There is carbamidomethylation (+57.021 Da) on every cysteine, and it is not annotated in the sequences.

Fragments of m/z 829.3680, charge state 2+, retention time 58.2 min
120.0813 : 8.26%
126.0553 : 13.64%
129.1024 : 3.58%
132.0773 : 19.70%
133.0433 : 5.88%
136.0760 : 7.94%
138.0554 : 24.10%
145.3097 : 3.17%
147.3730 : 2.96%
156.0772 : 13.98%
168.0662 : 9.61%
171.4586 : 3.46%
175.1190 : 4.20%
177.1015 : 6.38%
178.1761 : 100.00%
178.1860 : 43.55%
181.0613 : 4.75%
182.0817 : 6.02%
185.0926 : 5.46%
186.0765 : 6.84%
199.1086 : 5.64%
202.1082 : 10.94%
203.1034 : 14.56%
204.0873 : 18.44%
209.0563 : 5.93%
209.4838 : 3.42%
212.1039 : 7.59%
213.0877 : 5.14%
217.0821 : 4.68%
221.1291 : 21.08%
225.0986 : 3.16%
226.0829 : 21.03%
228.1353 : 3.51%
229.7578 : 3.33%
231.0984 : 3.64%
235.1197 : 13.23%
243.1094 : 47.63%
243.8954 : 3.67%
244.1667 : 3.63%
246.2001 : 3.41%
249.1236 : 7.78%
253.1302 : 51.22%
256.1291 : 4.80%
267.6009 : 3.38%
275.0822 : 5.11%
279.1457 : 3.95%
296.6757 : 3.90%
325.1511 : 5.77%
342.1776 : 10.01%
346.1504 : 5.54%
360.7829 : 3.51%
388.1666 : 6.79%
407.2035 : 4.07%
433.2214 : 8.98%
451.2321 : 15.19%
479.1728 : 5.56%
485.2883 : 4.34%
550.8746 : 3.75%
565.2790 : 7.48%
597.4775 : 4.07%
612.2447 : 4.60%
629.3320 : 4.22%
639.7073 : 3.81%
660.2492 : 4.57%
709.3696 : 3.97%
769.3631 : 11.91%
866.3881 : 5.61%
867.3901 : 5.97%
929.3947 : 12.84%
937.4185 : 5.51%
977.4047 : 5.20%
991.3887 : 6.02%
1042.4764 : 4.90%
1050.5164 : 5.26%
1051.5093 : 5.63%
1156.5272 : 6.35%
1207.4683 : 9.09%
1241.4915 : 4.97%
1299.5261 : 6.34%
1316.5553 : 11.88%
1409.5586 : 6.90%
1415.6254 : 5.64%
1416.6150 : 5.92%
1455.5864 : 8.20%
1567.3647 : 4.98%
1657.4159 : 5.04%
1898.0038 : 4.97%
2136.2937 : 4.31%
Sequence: NQVCNLCGFNPTPH - firm, 99%
PTMs: only the fixed ones | Monoisotopic mass: 1656.7137 Da | Mass error: +4.7 ppm | Explained intensity: 34% | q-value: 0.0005 | Termini: one end was not made by the enzyme
Marked peaks: [(253.1302, "y(2)+"), (243.1094, "b(2)+"), (226.0829, "b(2)-NH3+"), (451.2321, "y(4)+"), (156.0772, "y(1)+"), (235.1197, "y(2)-H2O+"), (929.3947, "y(8)+"), (769.3631, "y(7)+"), (1316.5553, "y(11)+"), (342.1776, "b(3)+"), (433.2214, "y(4)-H2O+"), (120.0813, "immonium F"), (565.2790, "y(5)+"), (388.1666, "internal QVC"), (1156.5272, "y(10)+"), (1299.5261, "y(11)-NH3+"), (133.0433, "immonium C(cam)"), (325.1511, "b(3)-NH3+"), (1415.6254, "y(12)+"), (479.1728, "internal CGFN"), (1042.4764, "y(9)+"), (225.0986, "b(2)-H2O+")]

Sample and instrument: Digestion enzyme: trypsin. Note that the data were acquired on Orbitrap Fusion Lumos with HCD fragmentation.